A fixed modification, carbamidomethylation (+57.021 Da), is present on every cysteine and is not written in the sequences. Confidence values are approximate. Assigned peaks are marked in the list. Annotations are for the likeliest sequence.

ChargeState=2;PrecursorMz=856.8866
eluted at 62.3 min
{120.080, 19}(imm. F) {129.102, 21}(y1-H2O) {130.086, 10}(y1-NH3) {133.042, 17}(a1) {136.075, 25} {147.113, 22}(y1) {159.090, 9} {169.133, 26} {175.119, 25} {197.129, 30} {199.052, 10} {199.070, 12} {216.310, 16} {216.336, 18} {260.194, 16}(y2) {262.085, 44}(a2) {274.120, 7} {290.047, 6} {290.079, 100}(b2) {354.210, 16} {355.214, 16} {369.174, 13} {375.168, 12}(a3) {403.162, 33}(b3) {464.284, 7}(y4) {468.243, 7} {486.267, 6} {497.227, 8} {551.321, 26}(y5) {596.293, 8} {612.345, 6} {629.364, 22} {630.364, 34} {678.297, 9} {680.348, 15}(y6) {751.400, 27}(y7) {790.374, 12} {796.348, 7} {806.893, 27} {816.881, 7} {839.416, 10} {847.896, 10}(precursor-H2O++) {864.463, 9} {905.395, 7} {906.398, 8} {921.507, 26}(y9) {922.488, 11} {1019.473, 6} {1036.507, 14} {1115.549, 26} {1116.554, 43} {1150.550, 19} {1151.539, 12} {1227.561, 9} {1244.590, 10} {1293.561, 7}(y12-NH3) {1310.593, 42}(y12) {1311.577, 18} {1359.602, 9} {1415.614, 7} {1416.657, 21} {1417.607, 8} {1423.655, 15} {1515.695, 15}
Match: CEICNDGLAESGFIK, 0.99
PTMs: only the fixed ones | Theoretical neutral mass: 1711.7546 Da | Matched intensity: 41% | Bond coverage: 9 of 14 | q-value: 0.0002 | Stretches of unproven order: C1-E2, C4-D6, G7-L8, G12-F13

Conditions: The protease here was trypsin. MS2 spectra: HCD, acquired on Q Exactive HF-X.